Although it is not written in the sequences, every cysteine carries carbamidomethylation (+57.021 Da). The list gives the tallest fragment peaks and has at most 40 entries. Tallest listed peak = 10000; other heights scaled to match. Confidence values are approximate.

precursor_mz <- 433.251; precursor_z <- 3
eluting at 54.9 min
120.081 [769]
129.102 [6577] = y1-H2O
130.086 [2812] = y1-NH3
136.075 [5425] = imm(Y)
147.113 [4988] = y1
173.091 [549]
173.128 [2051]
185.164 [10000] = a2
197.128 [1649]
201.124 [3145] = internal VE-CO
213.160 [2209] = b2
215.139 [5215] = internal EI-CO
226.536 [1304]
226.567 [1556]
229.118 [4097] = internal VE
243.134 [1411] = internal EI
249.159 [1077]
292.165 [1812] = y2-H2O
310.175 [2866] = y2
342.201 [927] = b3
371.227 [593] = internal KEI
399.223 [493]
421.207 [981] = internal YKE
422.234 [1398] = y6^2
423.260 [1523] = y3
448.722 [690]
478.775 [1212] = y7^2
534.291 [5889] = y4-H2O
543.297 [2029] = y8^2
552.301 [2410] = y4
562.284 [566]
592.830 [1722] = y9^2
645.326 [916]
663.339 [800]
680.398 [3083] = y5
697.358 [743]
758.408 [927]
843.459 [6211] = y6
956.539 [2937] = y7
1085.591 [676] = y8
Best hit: LVEIYKEIYK
How sure: secure, 99%
Modifications: none | Chemical formula: C63H100N12O17 | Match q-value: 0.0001 | Protein match: Pyruvate, phosphate dikinase (Ferpe_0884, H9UBV4) | Location: 184-193 | Neutral mass: 1296.731 Da

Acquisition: Organism of origin: Fervidobacterium pennivorans DSM 9078. Sample details: strain: DSM 9078; genome: CP003260. Peptides were produced with trypsin as the protease. Measurements were performed with Orbitrap Exploris 480 as the instrument.